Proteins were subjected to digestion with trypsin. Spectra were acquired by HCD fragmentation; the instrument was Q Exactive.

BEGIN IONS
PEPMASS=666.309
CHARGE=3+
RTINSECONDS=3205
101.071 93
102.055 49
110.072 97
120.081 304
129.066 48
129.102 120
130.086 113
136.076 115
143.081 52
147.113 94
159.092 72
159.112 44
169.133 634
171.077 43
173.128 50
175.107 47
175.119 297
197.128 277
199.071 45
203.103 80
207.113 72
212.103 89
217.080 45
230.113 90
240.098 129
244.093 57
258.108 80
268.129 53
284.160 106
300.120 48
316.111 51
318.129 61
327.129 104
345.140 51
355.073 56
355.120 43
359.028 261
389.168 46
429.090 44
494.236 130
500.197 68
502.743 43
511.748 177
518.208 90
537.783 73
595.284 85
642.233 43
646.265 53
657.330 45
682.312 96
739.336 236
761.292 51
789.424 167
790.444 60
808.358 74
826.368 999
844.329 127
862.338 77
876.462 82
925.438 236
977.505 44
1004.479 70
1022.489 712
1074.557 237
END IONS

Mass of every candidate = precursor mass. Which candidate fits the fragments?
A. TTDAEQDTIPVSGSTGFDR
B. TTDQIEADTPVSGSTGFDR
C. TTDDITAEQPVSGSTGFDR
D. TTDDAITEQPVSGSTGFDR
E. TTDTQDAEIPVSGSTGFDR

The answer is TTDAEQDTIPVSGSTGFDR, option A. Count of matched b and y ions: 16 for A, 11 for B, 11 for C, 11 for D and 12 for E.

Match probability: 99%
Annotated peaks:
101.071 immonium Q
102.055 immonium E
120.081 immonium F
169.133 internal PV-28
175.107 a2
175.119 y1
197.128 internal PV
199.071 internal TD-18
203.103 b2
217.080 internal TD
230.113 internal EQ-28
240.098 internal EQ-18
244.093 internal QD
258.108 internal EQ
284.160 internal PVS
300.120 b3-18
316.111 internal DAE
318.129 b3
327.129 internal QDT-18
345.140 internal QDT
389.168 b4
494.236 y4
500.197 b5-18
502.743 y10-18^2+
511.748 y10^2+
518.208 b5
595.284 y5
646.265 b6
682.312 y6
739.336 y7
761.292 b7
808.358 y8-18
826.368 y8
844.329 b8-18
862.338 b8
925.438 y9
1004.479 y10-18
1022.489 y10